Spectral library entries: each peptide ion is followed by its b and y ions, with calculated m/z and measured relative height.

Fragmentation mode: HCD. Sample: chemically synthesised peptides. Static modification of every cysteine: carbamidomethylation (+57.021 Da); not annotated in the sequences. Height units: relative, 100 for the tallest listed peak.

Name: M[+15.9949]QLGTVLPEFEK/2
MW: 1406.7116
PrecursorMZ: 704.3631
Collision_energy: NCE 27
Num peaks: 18
147.113 4 y1
276.101 79 b2
276.155 5 y2
389.185 58 b3
423.224 10 y3
446.207 6 b4
547.254 5 b5
552.266 2 y4
646.323 7 b6
649.319 82 y5
759.407 7 b7
762.403 36 y6
861.472 21 y7
962.519 17 y8
985.502 1 b9
1019.541 100 y9
1132.625 56 y10
1260.683 3 y11

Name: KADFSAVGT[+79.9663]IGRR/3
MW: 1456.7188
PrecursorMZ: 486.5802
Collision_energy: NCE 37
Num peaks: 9
175.119 100 y1
194.624 14 y3++
200.139 17 b2
251.166 45 y4++
315.166 17 b3
388.242 10 y3
462.235 7 b4
501.326 19 y4
620.304 26 b6

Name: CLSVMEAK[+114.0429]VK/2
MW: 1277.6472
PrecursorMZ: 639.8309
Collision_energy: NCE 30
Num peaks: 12
147.113 8 y1
246.181 3 y2
274.122 33 b2
361.154 23 b3
460.222 2 b4
488.319 9 y3
559.356 15 y4
688.399 26 y5
819.439 59 y6
918.508 27 y7
1005.540 100 y8
1118.624 4 y9